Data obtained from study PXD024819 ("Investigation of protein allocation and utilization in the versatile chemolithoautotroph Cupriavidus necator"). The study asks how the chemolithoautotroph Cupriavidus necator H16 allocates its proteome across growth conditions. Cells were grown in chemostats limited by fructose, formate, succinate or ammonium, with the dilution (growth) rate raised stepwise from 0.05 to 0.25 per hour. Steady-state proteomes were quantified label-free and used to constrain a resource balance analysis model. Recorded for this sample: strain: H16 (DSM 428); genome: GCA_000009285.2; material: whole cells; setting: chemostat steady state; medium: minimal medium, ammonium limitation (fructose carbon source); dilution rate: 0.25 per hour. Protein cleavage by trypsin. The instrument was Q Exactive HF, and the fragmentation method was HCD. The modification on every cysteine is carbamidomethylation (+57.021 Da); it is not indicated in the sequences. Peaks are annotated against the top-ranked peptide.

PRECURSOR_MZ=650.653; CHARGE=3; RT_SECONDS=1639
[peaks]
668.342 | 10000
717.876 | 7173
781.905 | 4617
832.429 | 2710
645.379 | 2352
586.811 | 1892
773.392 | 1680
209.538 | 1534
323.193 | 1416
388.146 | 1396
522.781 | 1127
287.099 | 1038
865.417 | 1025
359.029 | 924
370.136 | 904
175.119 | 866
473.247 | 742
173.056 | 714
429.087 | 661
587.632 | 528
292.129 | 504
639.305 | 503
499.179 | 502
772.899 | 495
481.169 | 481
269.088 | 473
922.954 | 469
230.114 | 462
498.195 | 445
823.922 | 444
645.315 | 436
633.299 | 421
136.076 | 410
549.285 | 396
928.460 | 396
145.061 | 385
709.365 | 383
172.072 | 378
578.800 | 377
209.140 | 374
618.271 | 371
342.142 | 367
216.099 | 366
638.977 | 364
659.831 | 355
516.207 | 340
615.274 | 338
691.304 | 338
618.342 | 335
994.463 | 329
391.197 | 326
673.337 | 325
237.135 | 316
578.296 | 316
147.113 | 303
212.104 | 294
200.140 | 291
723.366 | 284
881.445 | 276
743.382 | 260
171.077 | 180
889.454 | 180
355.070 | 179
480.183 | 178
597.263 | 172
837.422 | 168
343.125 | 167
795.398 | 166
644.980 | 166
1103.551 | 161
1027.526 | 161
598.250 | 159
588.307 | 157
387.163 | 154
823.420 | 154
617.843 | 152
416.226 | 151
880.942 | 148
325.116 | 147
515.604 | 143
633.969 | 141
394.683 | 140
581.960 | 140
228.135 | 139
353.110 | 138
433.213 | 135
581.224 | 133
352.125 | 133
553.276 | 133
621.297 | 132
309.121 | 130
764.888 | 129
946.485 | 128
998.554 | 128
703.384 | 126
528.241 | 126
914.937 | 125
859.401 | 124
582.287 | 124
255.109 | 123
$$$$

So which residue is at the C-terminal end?
Residue: arginine (R).

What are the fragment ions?
imm Y (136.076), a_2 (145.061), int(GN) (172.072), b_2 (173.056), y_1 (175.119), int(QV-CO) (200.140), int(TQ-H2O) (212.104), int(NT) (216.099), int(QV) (228.135), int(TQ) (230.114), b_3-H2O (269.088), b_3 (287.099), int(YQ) (292.129), y_6++ (323.193), b_4-H2O (370.136), b_4 (388.146), int(QVY) (391.197), y_8++ (416.226), y_9++ (473.247), b_5-H2O (498.195), b_5-NH3 (499.179), b_5 (516.207), y_10++ (522.781), y_11-NH3++ (578.296), y_11-NH3++ iso1 (578.800), y_11++ (586.811), b_6-H2O (597.263), b_6-NH3 (598.250), b_6 (615.274), parent-NH3+++ (644.980), y_6 (645.379), y_12-NH3++ (659.831), y_12++ (668.342), y_13-NH3++ (709.365), y_13++ (717.876), y_7-NH3 (743.382), y_14-H2O++ (772.899), y_14-NH3++ (773.392), y_14++ (781.905), y_15-H2O++ (823.420), y_15-NH3++ (823.922), y_15++ (832.429), y_16-NH3++ (880.942), y_16-NH3++ iso1 (881.445), y_16++ (889.454), y_9-NH3 (928.460), y_10-NH3 (1027.526)

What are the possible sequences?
{"DGNTQVYQVNADGSGIRR": 0.99}
Probably co-isolated: IVQEGNM(+15.99)AVEPSQSGYAR (3+, m/z 651.31): y_5 (553.276), b_8 (859.401), y_8 (865.417), y_9 (994.463)